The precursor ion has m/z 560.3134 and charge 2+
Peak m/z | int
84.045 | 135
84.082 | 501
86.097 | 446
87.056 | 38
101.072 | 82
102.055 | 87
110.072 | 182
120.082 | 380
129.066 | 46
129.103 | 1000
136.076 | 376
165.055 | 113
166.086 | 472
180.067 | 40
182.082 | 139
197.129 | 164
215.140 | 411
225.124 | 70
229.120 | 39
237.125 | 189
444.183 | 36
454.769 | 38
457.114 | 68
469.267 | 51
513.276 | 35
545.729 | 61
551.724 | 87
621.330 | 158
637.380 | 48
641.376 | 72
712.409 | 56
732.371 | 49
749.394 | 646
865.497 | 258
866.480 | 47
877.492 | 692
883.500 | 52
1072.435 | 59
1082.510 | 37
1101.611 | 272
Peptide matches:
  ELKQRVEAF (99%)
Mods: none
Formula: C50H82N14O15
Calculated mass: 1118.6084 Da
Intensity explained: 62%
Backbone bonds with an ion: 5 of 8
Source protein: Centriole and centriolar satellite protein OFD1 (OFD1, O75665)
Position in protein: 302-310
Protein's organism: Homo sapiens
Explained peaks:
| m/z | ion |
|---|---|
| 84.05 | imm. E-H2O |
| 84.08 | imm. K-NH3 |
| 86.10 | imm. L/I |
| 101.07 | imm. Q |
| 102.06 | a(1) |
| 120.08 | imm. F |
| 166.09 | y(1) |
| 215.14 | a(2) |
| 225.12 | b(2)-H2O |
| 229.12 | int VE |
| 237.13 | y(2) |
| 513.28 | int QRVE |
| 621.33 | y(5) |
| 637.38 | b(5)-H2O |
| 732.37 | y(6)-NH3 |
| 749.39 | y(6) |
| 865.50 | b(7)-H2O |
| 866.48 | b(7)-NH3 |
| 877.49 | y(7) |
| 883.50 | b(7) |

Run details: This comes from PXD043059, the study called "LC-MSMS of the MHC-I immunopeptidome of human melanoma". Material from Homo sapiens was analysed. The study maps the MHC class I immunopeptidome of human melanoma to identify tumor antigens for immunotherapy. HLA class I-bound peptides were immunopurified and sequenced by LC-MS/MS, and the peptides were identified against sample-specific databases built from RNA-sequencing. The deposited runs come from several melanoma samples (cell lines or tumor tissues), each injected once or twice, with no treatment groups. Sample details: extract: MHC class I immunoprecipitated peptides. Protease treatment was omitted before the peptides were measured. Data were collected on orbitrap.